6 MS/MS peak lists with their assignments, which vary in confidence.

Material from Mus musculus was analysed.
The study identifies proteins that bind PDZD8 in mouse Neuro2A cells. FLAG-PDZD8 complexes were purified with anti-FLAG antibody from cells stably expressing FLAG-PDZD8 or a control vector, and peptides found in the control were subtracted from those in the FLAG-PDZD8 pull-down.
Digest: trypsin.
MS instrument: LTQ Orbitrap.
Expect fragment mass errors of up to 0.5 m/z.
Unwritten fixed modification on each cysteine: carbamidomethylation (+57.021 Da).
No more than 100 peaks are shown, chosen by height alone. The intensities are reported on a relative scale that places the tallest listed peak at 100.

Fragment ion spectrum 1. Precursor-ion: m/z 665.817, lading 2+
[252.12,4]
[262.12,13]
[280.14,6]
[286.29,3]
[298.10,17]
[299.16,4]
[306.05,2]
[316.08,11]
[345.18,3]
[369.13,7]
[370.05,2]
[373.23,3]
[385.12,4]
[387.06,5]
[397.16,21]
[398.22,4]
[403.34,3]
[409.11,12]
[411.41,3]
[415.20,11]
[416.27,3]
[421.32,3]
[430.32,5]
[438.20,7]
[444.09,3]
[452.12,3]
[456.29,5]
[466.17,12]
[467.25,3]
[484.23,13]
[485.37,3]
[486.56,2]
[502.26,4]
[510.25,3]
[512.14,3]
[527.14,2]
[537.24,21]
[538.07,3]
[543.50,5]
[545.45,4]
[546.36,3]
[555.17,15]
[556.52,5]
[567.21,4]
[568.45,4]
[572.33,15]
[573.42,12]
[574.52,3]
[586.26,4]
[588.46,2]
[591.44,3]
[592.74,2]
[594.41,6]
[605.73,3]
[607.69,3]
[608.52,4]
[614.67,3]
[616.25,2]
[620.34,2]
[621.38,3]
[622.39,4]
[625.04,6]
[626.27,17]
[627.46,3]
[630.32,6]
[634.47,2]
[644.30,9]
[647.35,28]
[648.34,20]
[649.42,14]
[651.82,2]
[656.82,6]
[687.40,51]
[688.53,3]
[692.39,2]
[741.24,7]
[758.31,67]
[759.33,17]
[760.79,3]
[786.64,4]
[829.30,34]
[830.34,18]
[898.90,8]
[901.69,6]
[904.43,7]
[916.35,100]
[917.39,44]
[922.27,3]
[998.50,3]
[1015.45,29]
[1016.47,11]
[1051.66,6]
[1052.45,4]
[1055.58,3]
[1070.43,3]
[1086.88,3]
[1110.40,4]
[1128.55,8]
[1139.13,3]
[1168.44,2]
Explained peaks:
262.12	y2
298.10	b3-H2O
316.08	b3
397.16	b4-H2O
398.22	b4-H2O isotope
409.11	y3
415.20	b4
416.27	b4 isotope
484.23	b5-H2O
485.37	b5-H2O isotope
502.26	b5
555.17	b6-H2O or y4-NH3
572.33	y4
626.27	b7-H2O
627.46	b7-H2O isotope
644.30	b7
687.40	y5
688.53	y5 isotope
758.31	y6
759.33	b8
829.30	y7
830.34	y7 isotope
904.43	b9-H2O
916.35	y8
917.39	y8 isotope
1015.45	y9
1016.47	y9 isotope
Peptide call: ESVVSAADYFSR (99%)
Bonds covered: 8 of 11
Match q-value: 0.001
Protein: Leucine-rich repeat flightless-interacting protein 2 (Lrrfip2, A0A668KLE1)

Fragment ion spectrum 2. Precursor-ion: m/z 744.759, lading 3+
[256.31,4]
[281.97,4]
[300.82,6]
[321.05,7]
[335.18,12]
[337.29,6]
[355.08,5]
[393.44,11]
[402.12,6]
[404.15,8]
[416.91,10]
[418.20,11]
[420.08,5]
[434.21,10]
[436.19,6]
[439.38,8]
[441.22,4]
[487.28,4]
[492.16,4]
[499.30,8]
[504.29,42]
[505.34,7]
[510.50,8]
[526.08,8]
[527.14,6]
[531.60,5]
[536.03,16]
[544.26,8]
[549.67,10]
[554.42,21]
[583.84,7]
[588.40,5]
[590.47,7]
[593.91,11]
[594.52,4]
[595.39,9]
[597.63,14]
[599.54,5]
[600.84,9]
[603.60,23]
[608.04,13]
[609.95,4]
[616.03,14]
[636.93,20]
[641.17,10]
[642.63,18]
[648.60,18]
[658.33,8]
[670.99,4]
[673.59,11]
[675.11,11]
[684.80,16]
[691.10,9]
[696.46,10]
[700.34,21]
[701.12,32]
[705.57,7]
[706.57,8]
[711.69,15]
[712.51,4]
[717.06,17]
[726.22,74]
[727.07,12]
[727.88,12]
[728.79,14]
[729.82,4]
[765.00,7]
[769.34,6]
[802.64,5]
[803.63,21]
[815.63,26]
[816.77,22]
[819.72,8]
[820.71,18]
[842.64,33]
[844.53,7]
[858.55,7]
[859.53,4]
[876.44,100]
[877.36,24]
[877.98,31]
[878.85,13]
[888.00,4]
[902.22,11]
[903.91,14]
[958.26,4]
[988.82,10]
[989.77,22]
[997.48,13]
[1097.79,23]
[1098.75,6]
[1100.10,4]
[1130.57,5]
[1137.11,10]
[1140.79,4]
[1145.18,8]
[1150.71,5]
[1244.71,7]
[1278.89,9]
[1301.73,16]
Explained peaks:
487.28	y4-NH3
499.30	b9 2+
504.29	y4
505.34	y4 isotope
595.39	b6-H2O
726.22	b7
727.07	b7 isotope
765.00	b14 2+
815.63	b15 2+
876.44	y8
877.36	y8 isotope
989.77	y9
997.48	b9
Peptide call: LLEGLSLRDVFLGDTVPFIK (99%)
Bonds covered: 7 of 19
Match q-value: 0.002
Protein: PDZ domain-containing protein 8 (Pdzd8, B9EJ80)

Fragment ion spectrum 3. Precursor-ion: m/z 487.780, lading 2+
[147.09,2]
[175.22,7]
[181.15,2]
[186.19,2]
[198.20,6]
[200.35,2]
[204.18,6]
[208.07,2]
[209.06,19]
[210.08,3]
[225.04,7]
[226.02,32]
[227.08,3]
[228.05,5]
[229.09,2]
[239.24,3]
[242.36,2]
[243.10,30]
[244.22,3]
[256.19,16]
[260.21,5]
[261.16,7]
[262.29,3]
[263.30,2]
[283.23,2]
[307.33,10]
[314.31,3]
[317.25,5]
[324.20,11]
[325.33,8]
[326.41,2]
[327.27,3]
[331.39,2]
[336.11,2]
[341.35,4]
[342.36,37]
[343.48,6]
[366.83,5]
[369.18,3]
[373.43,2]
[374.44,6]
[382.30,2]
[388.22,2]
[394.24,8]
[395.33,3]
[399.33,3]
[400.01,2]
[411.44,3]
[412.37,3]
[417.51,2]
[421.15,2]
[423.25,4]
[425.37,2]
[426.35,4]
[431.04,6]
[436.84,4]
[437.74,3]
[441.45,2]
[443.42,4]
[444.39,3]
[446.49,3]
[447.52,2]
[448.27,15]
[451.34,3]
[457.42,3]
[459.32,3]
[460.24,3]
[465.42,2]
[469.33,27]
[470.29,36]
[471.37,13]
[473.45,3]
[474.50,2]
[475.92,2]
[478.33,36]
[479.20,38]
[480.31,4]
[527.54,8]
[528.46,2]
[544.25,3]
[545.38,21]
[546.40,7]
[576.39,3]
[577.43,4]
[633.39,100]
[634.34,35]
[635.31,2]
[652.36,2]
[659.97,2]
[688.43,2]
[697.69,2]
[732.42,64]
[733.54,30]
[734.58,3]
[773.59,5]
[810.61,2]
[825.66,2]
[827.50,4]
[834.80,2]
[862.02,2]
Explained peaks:
175.22	y1
226.02	b2-NH3
243.10	b2
314.31	a3
324.20	b3-H2O
342.36	b3
382.30	b4-NH3
399.33	b4
448.27	y3
479.20	precursor-H2O 2+
527.54	b5
528.46	b5 isotope
576.39	y4
633.39	y5
634.34	y5 isotope
732.42	y6
733.54	y6 isotope
Peptide call: NKVGKWSR (99%)
Bonds covered: 5 of 7
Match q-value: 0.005
Protein: PDZ domain-containing protein 8 (Pdzd8, B9EJ80)

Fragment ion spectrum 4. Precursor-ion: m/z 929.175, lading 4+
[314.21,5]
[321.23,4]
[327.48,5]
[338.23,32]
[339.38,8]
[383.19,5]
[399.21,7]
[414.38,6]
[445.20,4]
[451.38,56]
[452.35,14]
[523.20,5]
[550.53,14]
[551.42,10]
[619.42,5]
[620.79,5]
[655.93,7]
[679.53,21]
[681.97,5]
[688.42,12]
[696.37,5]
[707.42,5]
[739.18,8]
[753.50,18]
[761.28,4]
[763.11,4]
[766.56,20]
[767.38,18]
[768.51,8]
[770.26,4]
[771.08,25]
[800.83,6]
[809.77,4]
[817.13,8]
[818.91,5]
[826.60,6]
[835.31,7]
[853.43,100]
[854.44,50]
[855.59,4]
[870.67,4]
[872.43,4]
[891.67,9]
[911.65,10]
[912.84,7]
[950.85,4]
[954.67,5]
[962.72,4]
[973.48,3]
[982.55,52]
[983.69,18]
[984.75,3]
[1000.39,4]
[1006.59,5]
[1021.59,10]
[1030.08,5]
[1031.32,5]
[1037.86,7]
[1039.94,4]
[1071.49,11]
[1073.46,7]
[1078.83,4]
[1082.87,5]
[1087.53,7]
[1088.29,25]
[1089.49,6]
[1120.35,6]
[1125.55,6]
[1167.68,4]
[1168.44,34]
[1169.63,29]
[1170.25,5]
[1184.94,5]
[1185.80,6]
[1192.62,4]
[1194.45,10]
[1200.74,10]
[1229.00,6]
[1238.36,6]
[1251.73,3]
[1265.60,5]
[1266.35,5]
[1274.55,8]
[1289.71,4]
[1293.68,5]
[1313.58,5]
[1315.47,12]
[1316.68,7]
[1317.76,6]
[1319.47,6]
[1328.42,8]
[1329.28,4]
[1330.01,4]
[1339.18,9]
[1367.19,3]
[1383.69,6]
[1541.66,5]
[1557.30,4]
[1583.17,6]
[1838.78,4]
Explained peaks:
321.23	y2-NH3
338.23	y2
414.38	b4
451.38	y3
452.35	y3 isotope
550.53	y4
679.53	y5
753.50	b7-NH3
766.56	y6
771.08	y12 2+
853.43	y7
854.44	y7 isotope
911.65	b25 3+
982.55	y8
983.69	y8 isotope
1030.08	b20 2+
1087.53	b21 2+
1168.44	y9
1169.63	y9 isotope
1315.47	y10
Peptide call: QEGVKDLPSESSAPTKDSSDDPQM[Oxidation]WESSEVLYR (95%)
Bonds covered: 12 of 32
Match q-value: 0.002
Protein: PDZ domain-containing protein 8 (Pdzd8, B9EJ80)

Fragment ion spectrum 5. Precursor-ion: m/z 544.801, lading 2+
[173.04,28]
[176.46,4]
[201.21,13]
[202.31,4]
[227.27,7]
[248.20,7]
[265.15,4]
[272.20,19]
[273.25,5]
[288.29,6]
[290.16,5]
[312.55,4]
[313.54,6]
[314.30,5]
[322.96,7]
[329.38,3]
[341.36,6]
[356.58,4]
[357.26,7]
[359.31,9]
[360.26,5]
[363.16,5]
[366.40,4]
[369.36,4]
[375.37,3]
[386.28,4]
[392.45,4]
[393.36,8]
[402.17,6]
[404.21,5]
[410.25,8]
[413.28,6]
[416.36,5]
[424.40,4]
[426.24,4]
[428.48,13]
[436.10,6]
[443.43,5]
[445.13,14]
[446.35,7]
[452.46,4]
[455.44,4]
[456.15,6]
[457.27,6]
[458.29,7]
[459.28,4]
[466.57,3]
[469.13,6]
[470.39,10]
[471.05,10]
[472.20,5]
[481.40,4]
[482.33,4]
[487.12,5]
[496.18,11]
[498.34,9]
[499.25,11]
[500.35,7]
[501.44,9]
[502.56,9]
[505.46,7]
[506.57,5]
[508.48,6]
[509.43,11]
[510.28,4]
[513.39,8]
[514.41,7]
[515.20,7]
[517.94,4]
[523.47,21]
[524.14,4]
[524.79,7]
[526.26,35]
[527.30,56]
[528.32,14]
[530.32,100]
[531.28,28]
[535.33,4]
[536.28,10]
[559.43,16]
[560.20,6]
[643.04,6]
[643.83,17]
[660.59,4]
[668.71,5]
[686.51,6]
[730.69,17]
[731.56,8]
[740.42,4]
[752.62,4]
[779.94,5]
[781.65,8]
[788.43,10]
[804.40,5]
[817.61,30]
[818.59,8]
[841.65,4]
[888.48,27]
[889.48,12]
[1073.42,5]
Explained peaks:
201.21	a2
248.20	y2
357.26	b3
359.31	y3-NH3
458.29	b4
513.39	y5-NH3
530.32	y5
531.28	y5 isotope
559.43	b5
Peptide call: VEQTTPGKTK (75%)

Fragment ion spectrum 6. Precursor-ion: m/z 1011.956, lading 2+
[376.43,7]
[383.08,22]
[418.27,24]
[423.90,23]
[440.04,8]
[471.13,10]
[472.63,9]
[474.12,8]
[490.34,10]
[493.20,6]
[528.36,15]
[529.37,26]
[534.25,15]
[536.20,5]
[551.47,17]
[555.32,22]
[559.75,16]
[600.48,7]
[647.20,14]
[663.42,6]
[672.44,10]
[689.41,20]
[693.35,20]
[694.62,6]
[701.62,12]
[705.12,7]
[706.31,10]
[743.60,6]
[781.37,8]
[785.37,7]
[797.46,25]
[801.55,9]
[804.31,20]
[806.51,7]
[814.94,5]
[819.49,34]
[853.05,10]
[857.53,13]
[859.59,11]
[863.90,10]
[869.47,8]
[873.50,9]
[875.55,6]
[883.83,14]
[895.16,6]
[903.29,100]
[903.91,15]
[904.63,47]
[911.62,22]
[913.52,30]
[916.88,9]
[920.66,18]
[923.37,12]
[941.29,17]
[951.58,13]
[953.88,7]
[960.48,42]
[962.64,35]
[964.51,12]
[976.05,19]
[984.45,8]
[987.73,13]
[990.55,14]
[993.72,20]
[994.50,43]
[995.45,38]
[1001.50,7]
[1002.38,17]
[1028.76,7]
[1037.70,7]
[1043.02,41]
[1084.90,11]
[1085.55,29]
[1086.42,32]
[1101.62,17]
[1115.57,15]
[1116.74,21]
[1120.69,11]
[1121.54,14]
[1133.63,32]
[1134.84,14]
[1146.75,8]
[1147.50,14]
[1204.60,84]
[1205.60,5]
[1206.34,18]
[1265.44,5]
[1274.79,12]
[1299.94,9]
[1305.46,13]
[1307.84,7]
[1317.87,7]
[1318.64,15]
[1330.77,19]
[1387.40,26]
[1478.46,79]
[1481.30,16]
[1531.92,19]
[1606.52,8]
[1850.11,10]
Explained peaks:
418.27	b3
528.36	b4-H2O
529.37	b4-NH3
693.35	y6
706.31	b5
806.51	y7
819.49	b6
873.50	b7-NH3
1001.50	b8-H2O
1115.57	y10-H2O
1120.69	b9
1133.63	y10
1204.60	y11
1205.60	y11 isotope
1317.87	y12
1330.77	b11
Peptide call: CQEKCLAETPLCGATER (90%)
Bonds covered: 7 of 16
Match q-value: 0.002
Protein: PDZ domain-containing protein 8 (Pdzd8, B9EJ80)